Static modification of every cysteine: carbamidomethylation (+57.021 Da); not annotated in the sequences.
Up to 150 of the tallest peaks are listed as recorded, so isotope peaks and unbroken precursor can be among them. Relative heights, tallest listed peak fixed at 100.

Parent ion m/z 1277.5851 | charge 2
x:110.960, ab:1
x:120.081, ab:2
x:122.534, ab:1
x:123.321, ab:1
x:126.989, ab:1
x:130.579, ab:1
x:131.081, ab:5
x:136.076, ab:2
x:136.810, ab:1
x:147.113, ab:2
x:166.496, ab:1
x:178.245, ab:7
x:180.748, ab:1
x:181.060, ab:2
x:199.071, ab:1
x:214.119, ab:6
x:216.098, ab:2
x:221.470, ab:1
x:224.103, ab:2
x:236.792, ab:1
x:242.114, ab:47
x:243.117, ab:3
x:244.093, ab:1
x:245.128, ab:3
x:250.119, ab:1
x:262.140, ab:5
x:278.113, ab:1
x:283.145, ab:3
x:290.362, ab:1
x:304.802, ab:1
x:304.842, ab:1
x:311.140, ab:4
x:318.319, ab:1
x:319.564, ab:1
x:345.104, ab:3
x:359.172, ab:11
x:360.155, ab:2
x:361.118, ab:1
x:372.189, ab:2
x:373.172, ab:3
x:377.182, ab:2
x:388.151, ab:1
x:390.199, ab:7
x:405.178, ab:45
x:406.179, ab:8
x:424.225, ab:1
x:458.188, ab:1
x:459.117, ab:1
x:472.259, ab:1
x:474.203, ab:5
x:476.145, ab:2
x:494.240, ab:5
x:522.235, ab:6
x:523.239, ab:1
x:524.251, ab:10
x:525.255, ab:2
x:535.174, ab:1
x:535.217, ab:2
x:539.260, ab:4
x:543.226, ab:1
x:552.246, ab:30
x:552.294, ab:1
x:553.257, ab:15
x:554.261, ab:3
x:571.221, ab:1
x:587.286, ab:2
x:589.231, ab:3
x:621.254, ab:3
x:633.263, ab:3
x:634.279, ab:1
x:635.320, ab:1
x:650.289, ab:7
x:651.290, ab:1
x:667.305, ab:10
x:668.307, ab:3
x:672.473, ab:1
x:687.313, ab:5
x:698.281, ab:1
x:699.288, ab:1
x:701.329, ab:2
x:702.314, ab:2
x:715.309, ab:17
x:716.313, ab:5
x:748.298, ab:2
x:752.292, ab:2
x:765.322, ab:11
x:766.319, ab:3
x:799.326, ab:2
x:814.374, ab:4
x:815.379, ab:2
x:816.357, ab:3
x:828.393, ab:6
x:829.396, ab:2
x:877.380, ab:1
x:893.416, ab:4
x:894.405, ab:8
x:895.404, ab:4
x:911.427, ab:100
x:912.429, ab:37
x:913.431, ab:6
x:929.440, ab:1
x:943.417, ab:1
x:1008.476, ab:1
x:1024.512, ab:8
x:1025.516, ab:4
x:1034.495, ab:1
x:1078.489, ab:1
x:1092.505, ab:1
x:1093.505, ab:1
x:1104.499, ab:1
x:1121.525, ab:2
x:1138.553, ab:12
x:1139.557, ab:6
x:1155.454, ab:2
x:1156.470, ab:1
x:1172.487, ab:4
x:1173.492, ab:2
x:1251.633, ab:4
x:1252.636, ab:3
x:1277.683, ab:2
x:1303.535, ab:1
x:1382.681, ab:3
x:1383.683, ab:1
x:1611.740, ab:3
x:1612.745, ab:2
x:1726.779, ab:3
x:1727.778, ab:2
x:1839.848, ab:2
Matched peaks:
- y1 +K, 147.113
- y2 +D, 262.140
- y3 +Q, 390.199
- y4 +Y, 553.257
- y5 +N, 667.305
- y6 +F, 814.374
- y7 +P, 911.427
- y8 +I, 1024.512
- y9 +N, 1138.553
- y10 +I, 1251.633
- y11 +M, 1382.681
- y13 +ND, 1611.740
- y14 +D, 1726.779
- y15 +I, 1839.848
- b2 +[+26.0157]-SQ, 242.114
- b3 +Y, 405.178
- b4 +F, 552.246
- b5 +Y, 715.309
- b6 +I, 828.393
- b7 +D, 943.417
- b9 +ND, 1172.487
- b10 +M, 1303.535
- y3-H2O, 372.189
- y3-NH3, 373.172
- y7-H2O, 893.416
- y7-NH3, 894.405
- y9-NH3, 1121.525
- b2-H2O, 224.103
- b3-NH3, 388.151
- b4-NH3, 535.217
- b5-NH3, 698.281
- b9-NH3, 1155.454
- a2, 214.119
- a3, 377.182
- a4, 524.251
- a5, 687.313
- internal QD-CO, 216.098
- internal QD, 244.093
- internal PF, 245.128
- internal NY-CO, 250.119
- internal NY, 278.113
- internal YF-CO, 283.145
- internal YF, 311.140
- internal DND, 345.104
- internal MIN, 359.172
- internal NDM, 361.118
- internal FYI, 424.225
- internal IDND, 458.188
- internal MINI, 472.259
- internal YFY, 474.203
- internal DNDM, 476.145
- internal PFNY, 522.235
- internal YFYI, 587.286
- internal PFNYQ, 650.289
- internal PFNYQD, 765.322
- imm(F), 120.081
- imm(Y), 136.076
- b2 13C, 243.117
- b3 13C, 406.179
- internal PFNY 13C, 523.239
- a4 13C, 525.255
- y4 13C, 554.261
- internal PFNYQ 13C, 651.290
- y5 13C, 668.307
- b5-NH3 13C, 699.288
- b5 13C, 716.313
- internal PFNYQD 13C, 766.319
- y6 13C, 815.379
- b6 13C, 829.396
- y7-NH3 13C, 895.404
- y7 13C, 912.429
- y7 13C2, 913.431
- y8 13C, 1025.516
- y9 13C, 1139.557
- b9 13C, 1173.492
- y10 13C, 1252.636
- y11 13C, 1383.683
- y13 13C, 1612.745
- y14 13C, 1727.778
Putative IDs: {"[+26.0157]-SQYFYIDNDMINIPFNYQDK": "85%"}
PTMs: an acetaldehyde adduct on the N-terminus
Mass error: +1.3 ppm
Explained intensity: 87%
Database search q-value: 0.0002
Neutral mass: 2553.156 Da
Order taken from the database: S1-Q2, N8-D9

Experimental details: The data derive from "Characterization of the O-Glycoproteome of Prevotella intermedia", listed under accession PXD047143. Source organism: Prevotella intermedia ATCC 25611 = DSM 20706. Recorded for this sample: strain: ATCC 25611. Proteins were proteolysed with trypsin. The spectra were recorded on Orbitrap Fusion Lumos.